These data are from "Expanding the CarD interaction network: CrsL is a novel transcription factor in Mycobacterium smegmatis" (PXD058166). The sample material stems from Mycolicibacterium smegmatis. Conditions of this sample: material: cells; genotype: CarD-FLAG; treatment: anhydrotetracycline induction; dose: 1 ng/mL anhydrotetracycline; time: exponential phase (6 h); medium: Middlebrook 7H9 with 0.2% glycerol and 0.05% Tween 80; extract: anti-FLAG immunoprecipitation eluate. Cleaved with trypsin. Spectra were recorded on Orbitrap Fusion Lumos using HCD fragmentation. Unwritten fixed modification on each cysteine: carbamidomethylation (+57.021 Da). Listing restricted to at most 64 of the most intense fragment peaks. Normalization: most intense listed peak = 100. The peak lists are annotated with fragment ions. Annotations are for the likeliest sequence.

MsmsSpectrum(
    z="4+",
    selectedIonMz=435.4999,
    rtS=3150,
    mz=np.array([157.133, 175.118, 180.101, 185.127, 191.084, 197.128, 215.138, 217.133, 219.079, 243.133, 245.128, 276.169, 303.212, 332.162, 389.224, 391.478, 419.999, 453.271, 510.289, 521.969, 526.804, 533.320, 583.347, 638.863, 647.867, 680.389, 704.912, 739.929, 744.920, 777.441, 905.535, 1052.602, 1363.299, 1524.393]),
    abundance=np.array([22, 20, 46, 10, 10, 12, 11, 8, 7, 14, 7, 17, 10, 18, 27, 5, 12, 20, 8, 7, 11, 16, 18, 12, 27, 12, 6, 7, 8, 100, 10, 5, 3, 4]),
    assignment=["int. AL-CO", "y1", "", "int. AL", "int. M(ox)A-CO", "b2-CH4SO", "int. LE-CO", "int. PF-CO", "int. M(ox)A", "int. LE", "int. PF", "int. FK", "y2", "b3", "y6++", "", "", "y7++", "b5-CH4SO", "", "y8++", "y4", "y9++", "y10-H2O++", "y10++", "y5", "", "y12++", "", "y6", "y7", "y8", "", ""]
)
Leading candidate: LM(ox)ALELFKPFVMKR
Chance of being right: 99%
Chemical formula: C82H135N19O18S2; Theoretical neutral mass: 1737.9674 Da; Species: Mycolicibacterium smegmatis; Precursor neutral mass: 1737.970 Da